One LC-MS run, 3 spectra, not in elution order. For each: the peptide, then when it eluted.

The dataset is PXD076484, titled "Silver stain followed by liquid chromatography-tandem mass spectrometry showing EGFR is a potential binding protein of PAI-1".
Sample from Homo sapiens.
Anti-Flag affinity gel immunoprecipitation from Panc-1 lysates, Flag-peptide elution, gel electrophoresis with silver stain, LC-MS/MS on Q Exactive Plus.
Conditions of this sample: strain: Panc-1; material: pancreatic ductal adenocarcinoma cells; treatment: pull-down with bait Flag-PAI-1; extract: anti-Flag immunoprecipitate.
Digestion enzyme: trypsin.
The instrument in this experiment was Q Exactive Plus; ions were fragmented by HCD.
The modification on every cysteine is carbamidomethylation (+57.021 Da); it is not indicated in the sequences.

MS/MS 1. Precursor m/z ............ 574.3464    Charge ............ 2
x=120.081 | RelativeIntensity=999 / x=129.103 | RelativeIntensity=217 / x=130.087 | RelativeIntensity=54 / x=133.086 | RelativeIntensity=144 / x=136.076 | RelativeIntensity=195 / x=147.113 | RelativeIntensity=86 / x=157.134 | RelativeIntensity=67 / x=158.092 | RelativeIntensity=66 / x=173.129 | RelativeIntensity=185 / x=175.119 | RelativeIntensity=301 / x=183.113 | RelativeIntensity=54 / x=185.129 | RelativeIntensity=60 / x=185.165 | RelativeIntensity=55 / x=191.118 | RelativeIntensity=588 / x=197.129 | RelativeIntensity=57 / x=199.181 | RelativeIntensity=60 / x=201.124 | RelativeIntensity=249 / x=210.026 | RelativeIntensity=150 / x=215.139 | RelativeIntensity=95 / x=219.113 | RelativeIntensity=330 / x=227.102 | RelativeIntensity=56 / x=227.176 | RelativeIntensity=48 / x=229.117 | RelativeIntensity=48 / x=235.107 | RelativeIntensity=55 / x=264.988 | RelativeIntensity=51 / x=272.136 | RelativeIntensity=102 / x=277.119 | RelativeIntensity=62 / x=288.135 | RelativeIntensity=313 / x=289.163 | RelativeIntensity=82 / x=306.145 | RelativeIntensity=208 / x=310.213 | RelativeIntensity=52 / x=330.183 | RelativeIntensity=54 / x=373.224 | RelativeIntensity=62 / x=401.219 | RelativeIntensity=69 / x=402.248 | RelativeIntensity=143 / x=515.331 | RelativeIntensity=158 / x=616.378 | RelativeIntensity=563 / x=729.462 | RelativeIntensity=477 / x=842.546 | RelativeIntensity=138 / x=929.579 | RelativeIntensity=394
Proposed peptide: AFSLLTLLNR
P(correct): 0.99
Matched peaks: [(120.081, "immonium F"), (158.092, "y1-NH3"), (173.129, "int SL-CO"), (175.119, "y1"), (183.113, "int SL-H2O"), (191.118, "a2"), (197.129, "int LT-H2O"), (199.181, "int LL-CO"), (201.124, "int SL"), (215.139, "int LT"), (219.113, "b2"), (227.176, "int LL"), (235.107, "int FS"), (272.136, "y2-NH3"), (288.135, "b3-H2O"), (289.163, "y2"), (306.145, "b3"), (401.219, "b4-H2O"), (402.248, "y3"), (515.331, "y4"), (616.378, "y5"), (729.462, "y6"), (842.546, "y7"), (929.579, "y8")]
Recorded at 33.7 min

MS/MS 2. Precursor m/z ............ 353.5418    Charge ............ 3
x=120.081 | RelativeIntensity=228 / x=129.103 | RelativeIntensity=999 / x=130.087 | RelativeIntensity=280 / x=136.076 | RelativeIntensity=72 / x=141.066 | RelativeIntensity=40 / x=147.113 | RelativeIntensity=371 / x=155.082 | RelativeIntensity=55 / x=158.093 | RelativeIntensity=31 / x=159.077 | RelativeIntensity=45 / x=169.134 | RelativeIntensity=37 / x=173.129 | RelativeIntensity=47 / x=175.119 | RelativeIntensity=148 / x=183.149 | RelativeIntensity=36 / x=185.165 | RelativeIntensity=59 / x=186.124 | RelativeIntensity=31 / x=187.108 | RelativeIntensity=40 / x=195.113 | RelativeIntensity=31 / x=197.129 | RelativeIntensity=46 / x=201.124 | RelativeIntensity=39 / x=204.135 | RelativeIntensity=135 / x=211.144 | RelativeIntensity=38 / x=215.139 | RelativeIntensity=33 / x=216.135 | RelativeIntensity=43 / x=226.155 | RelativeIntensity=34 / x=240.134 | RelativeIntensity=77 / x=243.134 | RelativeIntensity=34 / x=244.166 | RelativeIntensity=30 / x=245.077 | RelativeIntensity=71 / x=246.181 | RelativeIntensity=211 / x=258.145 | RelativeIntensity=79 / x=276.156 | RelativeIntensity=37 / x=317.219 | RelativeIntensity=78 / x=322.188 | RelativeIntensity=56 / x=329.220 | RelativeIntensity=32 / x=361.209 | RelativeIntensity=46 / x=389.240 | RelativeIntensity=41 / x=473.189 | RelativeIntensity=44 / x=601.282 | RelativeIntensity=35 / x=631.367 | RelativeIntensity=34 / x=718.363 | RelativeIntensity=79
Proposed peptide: LGEKEILEK
P(correct): 0.95
Matched peaks: [(129.103, "y1-H2O"), (130.087, "y1-NH3"), (147.113, "y1"), (258.145, "y2-H2O"), (276.156, "y2"), (389.240, "y3"), (631.367, "y5")]
Recorded at 10.8 min

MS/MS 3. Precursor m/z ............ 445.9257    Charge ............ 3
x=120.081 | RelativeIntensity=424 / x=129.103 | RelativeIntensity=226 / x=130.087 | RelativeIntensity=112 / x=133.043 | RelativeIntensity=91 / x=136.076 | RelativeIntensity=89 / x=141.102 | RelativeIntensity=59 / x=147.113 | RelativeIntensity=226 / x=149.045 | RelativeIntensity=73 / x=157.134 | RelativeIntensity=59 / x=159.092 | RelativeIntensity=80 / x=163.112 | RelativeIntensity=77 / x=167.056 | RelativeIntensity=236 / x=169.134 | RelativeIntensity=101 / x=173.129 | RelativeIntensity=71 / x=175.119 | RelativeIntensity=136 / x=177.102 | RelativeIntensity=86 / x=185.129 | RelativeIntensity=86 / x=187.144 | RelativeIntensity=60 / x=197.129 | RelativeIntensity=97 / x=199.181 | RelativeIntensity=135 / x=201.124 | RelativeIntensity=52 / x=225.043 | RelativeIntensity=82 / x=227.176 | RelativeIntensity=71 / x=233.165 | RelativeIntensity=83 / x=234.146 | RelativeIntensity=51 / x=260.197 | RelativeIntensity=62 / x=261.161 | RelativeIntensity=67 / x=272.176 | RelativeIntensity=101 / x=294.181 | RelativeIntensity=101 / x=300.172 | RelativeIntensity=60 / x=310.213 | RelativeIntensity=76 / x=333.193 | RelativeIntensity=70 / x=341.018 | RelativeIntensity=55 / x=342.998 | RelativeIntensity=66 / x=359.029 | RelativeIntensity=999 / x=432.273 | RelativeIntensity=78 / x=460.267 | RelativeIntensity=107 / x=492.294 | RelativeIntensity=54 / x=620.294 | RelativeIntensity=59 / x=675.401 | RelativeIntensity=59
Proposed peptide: GRFVCPVILFK
P(correct): 0.99
Matched peaks: [(120.081, "immonium F"), (129.103, "y1-H2O"), (130.087, "y1-NH3"), (133.043, "immonium C(cam)"), (147.113, "y1"), (294.181, "y2"), (310.213, "y5++"), (432.273, "a4"), (460.267, "b4"), (620.294, "b5")]
Recorded at 22.5 min